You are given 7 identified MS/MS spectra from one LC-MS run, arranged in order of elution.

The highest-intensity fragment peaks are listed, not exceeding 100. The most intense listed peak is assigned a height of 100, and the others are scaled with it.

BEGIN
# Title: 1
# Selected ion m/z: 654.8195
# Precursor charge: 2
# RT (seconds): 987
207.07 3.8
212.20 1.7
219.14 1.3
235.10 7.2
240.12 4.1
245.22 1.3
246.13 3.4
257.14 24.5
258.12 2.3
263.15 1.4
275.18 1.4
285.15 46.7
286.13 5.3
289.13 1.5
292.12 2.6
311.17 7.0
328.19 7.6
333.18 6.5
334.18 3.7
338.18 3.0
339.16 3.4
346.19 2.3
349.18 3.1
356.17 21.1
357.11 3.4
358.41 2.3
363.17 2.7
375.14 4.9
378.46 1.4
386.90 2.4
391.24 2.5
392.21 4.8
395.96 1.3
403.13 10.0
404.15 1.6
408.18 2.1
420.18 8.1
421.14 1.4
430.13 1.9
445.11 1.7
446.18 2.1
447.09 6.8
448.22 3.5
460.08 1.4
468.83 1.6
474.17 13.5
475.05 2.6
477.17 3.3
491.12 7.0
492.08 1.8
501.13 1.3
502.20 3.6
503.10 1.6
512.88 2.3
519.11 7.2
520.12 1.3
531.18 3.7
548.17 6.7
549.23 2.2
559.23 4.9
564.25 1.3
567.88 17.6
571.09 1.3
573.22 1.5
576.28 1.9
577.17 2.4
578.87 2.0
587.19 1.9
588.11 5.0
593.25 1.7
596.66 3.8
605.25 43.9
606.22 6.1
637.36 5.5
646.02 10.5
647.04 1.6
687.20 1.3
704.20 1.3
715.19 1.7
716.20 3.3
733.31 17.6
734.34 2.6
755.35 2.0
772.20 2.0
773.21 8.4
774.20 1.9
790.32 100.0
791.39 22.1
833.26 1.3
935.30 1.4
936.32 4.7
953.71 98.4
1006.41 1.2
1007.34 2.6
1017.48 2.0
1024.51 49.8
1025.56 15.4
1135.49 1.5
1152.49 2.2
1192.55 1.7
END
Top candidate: VGQAYGQGTNSAR (99%)
Error: +2.0 ppm
Explained intensity: 62%
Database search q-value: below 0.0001
Fragment assignments:
246.13	y2
257.14	a3
285.15	b3
328.19	a4
333.18	y3
338.18	b4-H2O
339.16	b4-NH3
356.17	b4
357.11	b4 isotope
447.09	y4
477.17	y9++
491.12	a5
502.20	b5-NH3
503.10	b5-NH3 isotope
519.11	b5
520.12	b5 isotope
531.18	y5-NH3
559.23	b6-NH3
567.88	y11-H2O++
605.25	y6
606.22	y6 isotope
646.02	p-H2O++
716.20	y7-NH3
733.31	y7
734.34	y7 isotope
773.21	y8-NH3
774.20	y8-NH3 isotope
790.32	y8
791.39	y8 isotope
936.32	y9-NH3
1007.34	y10-NH3
1024.51	y10
1025.56	y10 isotope
1152.49	y11

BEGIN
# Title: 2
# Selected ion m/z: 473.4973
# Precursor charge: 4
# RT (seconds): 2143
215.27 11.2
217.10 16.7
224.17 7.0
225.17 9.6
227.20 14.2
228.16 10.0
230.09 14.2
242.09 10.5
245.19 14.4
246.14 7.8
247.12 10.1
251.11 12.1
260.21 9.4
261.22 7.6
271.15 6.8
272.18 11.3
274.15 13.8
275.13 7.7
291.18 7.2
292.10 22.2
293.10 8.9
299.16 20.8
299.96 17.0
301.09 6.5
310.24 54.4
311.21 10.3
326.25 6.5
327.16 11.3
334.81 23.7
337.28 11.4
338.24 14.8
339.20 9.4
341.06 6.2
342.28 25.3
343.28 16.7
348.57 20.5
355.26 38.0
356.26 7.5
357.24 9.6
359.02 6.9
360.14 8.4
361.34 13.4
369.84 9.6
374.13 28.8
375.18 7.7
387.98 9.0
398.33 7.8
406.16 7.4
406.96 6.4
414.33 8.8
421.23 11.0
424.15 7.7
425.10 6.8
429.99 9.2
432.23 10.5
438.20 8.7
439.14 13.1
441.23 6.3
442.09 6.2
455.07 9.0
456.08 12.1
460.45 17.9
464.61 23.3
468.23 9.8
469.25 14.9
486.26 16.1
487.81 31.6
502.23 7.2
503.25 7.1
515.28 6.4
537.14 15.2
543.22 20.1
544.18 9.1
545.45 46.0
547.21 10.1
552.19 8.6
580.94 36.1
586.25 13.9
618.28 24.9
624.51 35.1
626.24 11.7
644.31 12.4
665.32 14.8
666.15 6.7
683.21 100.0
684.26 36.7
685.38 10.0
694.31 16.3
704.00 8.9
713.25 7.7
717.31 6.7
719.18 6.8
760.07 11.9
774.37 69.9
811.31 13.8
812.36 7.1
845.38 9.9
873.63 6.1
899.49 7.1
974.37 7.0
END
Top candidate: KLIMGTSADYKPFEYK (99%)
Error: +0.2 ppm
Explained intensity: 42%
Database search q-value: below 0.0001
Fragment assignments:
224.17	b2-H2O
242.09	b2
272.18	b5++
292.10	y2-H2O
310.24	y2
327.16	a3
338.24	b3-NH3
355.26	b3
356.26	b3 isotope
406.16	y6++
439.14	y3
468.23	b4-H2O
486.26	b4
487.81	y7++
543.22	b5
544.18	b5 isotope
545.45	y8++
580.94	y9++
586.25	y4
624.51	y10++
644.31	b6
665.32	y5-H2O
666.15	y5-H2O isotope
683.21	y5
684.26	y5 isotope
811.31	y6
812.36	y6 isotope
899.49	b9-H2O
974.37	y7

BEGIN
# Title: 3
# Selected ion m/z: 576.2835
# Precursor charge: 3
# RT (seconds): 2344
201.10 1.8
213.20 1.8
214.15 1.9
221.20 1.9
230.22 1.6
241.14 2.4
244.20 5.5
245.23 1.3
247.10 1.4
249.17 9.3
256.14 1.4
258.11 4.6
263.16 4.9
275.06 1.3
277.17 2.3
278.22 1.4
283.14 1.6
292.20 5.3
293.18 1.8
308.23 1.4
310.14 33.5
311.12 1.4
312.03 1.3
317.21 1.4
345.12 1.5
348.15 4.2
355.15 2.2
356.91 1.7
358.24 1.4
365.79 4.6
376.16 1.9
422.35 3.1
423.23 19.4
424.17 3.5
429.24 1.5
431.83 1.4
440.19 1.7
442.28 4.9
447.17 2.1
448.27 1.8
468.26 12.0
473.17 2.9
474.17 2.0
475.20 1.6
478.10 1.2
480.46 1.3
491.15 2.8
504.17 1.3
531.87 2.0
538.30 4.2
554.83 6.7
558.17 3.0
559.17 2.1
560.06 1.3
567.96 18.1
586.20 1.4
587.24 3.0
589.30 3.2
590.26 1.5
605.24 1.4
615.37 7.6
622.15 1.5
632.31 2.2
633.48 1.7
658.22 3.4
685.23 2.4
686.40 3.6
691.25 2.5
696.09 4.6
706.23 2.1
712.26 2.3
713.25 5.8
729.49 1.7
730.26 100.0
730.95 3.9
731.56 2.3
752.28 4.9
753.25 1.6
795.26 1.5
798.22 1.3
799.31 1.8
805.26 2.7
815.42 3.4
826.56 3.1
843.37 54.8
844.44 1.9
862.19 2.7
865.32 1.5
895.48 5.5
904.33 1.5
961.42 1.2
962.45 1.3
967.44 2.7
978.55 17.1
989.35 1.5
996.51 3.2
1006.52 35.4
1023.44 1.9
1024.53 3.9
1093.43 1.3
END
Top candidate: TKEDMQELYFPTPK (90%)
Error: +0.2 ppm
Explained intensity: 5%
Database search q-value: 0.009
Fragment assignments:
244.20	y2
442.28	y4
587.24	b5-H2O
589.30	y5
590.26	y5 isotope
752.28	y6
753.25	y6 isotope

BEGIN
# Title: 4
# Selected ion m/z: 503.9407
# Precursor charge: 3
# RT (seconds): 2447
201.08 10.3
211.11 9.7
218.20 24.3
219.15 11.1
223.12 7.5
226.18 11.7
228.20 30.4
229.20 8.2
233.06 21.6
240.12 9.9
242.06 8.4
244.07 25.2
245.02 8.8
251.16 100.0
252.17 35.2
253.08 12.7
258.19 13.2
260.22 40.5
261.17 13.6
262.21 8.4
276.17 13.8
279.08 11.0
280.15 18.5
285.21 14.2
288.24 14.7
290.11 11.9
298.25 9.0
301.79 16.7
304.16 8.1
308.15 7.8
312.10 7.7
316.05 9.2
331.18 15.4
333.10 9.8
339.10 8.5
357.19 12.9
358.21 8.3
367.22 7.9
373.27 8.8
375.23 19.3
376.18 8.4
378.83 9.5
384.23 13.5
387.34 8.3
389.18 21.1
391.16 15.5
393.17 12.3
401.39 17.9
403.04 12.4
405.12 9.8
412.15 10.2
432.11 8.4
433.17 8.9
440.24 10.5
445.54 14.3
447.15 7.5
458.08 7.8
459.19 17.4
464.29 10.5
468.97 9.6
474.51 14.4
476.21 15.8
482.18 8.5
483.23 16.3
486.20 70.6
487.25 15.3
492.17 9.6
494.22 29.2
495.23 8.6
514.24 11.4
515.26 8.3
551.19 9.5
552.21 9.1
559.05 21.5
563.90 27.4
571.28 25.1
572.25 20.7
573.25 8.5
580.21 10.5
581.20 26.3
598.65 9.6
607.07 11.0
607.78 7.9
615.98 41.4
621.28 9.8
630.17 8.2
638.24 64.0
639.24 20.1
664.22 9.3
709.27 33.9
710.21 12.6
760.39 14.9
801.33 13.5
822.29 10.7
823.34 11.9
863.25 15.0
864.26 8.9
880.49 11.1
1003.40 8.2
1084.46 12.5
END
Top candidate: VVVQGFGNAGSYLAK (99%)
Error: +1.0 ppm
Explained intensity: 24%
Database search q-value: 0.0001
Fragment assignments:
201.08	y2-NH3
218.20	y2
280.15	b3-H2O
331.18	y3
401.39	b8++
412.15	y8++
476.21	y4-H2O
483.23	b5
494.22	y4
495.23	y4 isotope
514.24	y10++
581.20	y5 or b12-H2O++
621.28	y6-NH3
638.24	y6
639.24	y6 isotope
709.27	y7
710.21	y7 isotope
801.33	b8
823.34	y8
1084.46	y11

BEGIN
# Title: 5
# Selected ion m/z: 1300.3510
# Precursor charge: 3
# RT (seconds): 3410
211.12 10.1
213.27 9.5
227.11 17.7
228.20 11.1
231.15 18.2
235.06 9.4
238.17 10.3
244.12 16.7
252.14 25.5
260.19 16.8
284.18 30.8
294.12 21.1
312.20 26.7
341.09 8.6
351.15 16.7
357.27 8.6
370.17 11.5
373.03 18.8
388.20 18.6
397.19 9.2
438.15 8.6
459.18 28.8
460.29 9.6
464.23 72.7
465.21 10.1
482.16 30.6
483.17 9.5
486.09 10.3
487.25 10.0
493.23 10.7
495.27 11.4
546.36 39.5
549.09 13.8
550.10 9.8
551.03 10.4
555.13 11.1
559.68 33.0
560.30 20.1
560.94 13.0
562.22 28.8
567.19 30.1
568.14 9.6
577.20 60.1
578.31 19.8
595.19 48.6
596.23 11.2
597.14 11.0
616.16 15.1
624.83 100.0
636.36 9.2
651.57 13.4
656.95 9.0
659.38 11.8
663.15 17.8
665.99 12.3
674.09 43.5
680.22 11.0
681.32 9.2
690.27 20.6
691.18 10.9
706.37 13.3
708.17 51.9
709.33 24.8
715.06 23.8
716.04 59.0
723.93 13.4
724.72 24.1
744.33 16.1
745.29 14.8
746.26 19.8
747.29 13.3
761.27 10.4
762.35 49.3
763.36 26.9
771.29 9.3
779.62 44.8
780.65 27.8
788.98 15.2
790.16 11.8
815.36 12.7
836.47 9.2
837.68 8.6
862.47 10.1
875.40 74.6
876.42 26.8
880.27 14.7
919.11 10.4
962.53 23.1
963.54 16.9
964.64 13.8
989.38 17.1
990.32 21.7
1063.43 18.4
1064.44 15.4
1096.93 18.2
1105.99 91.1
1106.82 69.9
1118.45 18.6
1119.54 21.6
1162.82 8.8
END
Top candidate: NHPNVTVINEEVTEIPEGPTIIATGPLTSESLSAQLK (99%)
Error: +2.6 ppm
Explained intensity: 31%
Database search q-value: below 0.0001
Fragment assignments:
235.06	b2-NH3
252.14	b2
260.19	y2
370.17	y3-H2O
388.20	y3
438.15	b8++ or y8++
459.18	y4
460.29	y4 isotope
495.27	b9++
546.36	y5
559.68	b10++
562.22	b5
659.38	y6
674.09	b12++
744.33	b7-H2O
762.35	b7
763.36	b7 isotope
788.98	b14++
875.40	y8 or b8
962.53	y9
963.54	y9 isotope
989.38	b9
1063.43	y10
1064.44	y10 isotope
1105.99	y22++
1118.45	b10

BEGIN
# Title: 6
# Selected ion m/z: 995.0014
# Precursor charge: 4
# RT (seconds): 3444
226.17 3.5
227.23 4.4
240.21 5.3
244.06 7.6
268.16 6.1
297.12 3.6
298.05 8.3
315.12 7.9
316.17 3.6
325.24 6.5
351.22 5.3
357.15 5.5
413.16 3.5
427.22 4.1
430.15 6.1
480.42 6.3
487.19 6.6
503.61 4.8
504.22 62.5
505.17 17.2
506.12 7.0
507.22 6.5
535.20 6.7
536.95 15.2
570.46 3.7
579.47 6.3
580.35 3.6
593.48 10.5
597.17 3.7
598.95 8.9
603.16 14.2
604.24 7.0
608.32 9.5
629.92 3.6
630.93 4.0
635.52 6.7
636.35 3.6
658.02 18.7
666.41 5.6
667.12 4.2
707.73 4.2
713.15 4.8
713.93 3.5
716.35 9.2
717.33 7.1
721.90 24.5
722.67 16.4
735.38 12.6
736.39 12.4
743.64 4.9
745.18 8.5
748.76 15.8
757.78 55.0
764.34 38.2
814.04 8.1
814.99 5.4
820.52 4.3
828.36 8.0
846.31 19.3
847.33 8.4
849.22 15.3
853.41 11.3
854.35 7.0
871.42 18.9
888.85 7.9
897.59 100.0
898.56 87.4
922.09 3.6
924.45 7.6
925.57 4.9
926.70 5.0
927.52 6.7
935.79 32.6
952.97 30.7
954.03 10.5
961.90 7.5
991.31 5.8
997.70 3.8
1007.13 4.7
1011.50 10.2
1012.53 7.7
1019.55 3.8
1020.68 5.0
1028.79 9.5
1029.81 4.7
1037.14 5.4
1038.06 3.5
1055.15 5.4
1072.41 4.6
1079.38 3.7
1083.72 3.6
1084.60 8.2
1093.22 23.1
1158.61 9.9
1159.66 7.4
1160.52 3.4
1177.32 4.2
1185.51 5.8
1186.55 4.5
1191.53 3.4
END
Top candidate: VNEHQHTPEIEQALNEWQPGLGPITFSAHLVPMTR (99%)
Error: +1.9 ppm
Explained intensity: 56%
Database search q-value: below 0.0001
Fragment assignments:
315.12	a3
487.19	y4-NH3
504.22	y4
505.17	y4 isotope
536.95	b9++
593.48	b10++
598.95	y17+++
603.16	y5
604.24	y5 isotope
608.32	b5
658.02	b11++
716.35	y6
721.90	b12++
735.38	y13++
745.18	b6
757.78	b13++
764.34	y14++
814.04	b14++
828.36	b7-H2O
846.31	b7
847.33	b7 isotope
853.41	y7
854.35	y7 isotope
897.59	y17++
924.45	y8
925.57	y8 isotope
935.79	b16++
952.97	y18-H2O++ or y18-NH3++
1011.50	y9
1012.53	y9 isotope
1028.79	b17++
1072.41	b9
1158.61	y10
1159.66	y10 isotope
1185.51	b10
1186.55	b10 isotope

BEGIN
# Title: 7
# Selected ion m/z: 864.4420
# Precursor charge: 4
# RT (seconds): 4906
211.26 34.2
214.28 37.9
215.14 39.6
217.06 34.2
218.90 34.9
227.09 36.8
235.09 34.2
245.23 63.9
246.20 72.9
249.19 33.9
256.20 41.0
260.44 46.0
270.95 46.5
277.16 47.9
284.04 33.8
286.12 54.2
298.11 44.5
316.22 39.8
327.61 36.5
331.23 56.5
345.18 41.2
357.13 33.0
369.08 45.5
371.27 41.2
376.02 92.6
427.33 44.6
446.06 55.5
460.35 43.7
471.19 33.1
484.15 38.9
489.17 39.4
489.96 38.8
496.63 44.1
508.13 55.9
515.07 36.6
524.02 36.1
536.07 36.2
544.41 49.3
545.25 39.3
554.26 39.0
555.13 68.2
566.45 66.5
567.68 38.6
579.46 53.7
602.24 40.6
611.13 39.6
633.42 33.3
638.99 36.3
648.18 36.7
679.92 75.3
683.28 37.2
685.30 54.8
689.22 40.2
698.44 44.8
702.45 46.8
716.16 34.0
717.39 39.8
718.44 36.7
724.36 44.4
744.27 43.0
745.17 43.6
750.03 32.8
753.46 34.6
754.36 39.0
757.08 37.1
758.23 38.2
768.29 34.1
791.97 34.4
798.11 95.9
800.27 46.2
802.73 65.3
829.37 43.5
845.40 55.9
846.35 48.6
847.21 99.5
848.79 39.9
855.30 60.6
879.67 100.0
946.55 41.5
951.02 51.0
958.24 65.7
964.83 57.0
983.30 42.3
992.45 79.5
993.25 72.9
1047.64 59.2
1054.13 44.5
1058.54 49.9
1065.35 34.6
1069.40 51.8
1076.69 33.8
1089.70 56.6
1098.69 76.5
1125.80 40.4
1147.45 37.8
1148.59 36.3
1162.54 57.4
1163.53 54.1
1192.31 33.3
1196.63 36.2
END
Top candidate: VIGDTTGVFQNIFHTPAEFFAGIFENINDLK (90%)
Error: +4.2 ppm
Explained intensity: 6%
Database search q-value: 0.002
Fragment assignments:
489.17	y4
602.24	y5
716.16	y6
845.40	y7
992.45	y8
1162.54	y10

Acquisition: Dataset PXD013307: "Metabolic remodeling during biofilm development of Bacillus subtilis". The sample was obtained from Bacillus subtilis subsp. subtilis NCIB 3610 = ATCC 6051 = DSM 10. Digest: trypsin. Tandem mass spectra were obtained by HCD. Expect fragment mass errors of up to 0.5 m/z.